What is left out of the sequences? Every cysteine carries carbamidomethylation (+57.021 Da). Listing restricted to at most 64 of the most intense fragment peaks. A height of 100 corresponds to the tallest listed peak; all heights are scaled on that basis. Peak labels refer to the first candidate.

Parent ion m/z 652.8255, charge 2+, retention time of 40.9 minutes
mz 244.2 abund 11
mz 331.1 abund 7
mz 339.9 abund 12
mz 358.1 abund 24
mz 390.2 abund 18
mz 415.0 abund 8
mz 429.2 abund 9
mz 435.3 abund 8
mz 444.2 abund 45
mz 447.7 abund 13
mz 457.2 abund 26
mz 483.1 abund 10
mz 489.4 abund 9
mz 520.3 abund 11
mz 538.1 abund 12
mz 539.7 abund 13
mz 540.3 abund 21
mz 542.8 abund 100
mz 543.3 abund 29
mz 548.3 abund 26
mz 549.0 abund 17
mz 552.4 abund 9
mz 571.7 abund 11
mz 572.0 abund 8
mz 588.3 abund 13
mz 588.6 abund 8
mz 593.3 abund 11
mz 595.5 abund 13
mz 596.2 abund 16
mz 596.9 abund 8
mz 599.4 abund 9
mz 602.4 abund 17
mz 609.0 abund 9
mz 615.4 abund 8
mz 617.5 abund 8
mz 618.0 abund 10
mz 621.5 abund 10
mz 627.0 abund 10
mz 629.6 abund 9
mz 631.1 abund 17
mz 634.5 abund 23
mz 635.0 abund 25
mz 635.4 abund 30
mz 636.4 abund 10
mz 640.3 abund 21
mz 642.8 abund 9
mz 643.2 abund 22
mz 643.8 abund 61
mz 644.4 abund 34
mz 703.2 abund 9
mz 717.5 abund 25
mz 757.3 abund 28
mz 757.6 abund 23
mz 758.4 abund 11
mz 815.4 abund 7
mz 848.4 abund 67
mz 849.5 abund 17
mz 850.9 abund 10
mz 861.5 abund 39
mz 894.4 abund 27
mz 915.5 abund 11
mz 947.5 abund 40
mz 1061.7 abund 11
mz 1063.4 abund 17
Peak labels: y3 at 390.2, y4 at 489.4, y5 at 602.4, y6 at 717.5, y7 at 848.4, y8 at 947.5, y9^2+ at 542.8, b3 at 358.1, b4 at 457.2, b5 at 588.3, b8 at 915.5, a4 at 429.2, precursor-H2O^2+ at 643.8, y7 isotope at 849.5
Match: YGHVMDLVSQR
Match confidence: 0.99
Mods: none
Elemental formula: C56H89N17O17S
Monoisotopic mass: 1303.6343 Da
Precursor mass error: +1.6 ppm
Share of listed intensity explained: 36%
Bonds covered: 7 of 10
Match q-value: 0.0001

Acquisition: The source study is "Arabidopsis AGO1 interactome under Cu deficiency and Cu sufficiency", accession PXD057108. The sample was sourced from Arabidopsis thaliana. Conditions of this sample: strain: Col-0; material: seedlings; time: 12 days growth; extract: Strep-Tactin affinity purification of TST-AGO1 complexes. enzyme=trypsin. How were the spectra acquired? On Orbitrap Fusion, using CID. Low-resolution MS/MS; allow 0.5 m/z on fragment masses.